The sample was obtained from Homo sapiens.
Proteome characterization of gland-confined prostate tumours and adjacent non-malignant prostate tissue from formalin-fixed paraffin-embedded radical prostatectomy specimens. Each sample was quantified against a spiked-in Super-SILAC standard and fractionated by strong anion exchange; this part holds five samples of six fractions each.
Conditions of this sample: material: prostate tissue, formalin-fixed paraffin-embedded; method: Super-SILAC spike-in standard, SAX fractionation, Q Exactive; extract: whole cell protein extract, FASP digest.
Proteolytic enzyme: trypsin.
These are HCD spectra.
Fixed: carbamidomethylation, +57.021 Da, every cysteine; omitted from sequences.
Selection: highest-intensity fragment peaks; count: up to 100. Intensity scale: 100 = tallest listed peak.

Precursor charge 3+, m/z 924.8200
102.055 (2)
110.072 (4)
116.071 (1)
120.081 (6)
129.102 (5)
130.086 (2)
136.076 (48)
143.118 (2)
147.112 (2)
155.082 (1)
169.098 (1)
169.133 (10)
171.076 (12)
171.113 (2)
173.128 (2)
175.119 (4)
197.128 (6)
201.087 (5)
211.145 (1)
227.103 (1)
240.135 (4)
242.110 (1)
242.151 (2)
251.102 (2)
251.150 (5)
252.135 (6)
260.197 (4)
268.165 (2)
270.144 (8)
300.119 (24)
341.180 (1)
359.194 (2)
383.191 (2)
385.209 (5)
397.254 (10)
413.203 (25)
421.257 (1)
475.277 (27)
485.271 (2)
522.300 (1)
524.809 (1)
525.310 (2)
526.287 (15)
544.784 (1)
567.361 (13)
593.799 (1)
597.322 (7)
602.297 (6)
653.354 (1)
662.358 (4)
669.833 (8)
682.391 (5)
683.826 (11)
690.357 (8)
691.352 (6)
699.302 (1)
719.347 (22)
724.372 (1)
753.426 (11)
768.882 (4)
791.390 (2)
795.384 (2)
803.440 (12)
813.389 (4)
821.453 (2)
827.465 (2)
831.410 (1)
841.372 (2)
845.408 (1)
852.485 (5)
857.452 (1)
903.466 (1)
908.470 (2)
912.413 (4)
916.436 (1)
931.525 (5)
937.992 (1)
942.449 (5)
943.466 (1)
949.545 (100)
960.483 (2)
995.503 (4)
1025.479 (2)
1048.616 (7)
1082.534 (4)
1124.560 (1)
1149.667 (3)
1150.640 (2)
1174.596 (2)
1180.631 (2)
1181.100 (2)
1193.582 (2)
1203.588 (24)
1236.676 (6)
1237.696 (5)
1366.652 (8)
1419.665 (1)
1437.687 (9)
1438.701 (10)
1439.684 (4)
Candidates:
1) [+42.0106]-GAEILADTFKDYAVSTVPVADGLHLK | 99%
Theoretical neutral mass: 2771.4382 Da; Error: +0.0 ppm; Intensity explained: 76%; Bonds covered: 20 of 25; Species: Homo sapiens; Observed mass: 2771.438 Da
Peak labels: 949.55 (y9), 136.08 (imm. Y), 475.28 (y9^2+), 413.20 (b4), 1203.59 (b11), 300.12 (b3), 719.35 (b13^2+), 526.29 (b5), 567.36 (y5), 171.08 (b2), 683.83 (b12^2+), 753.43 (y7), 169.13 (internal-VP-28), 1438.70 (b13 isotope), 397.25 (y3), 1437.69 (b13), 1366.65 (b12), 597.32 (b6), 1048.62 (y10), 197.13 (internal-VP), 602.30 (b11^2+), 120.08 (imm. F), 852.49 (y8), 129.10 (y1-18), 942.45 (b9-18), 682.39 (y6), 385.21 (a4), 251.15 (internal-LH), 201.09 (internal-AE), 110.07 (imm. H), 768.88 (b14^2+), 260.20 (y2), 1149.67 (y11), 130.09 (y1-17), 383.19 (internal-PVAD), 171.11 (internal-AV), 359.19 (internal-AVST), 795.38 (b8-18), 147.11 (y1), 268.17 (internal-PVA), 1180.63 (y22^2+), 143.12 (internal-AV-28), 102.06 (imm. E), 524.81 (y10^2+), 1419.67 (b13-18), 421.26 (internal-GLHL), 544.78 (b10^2+)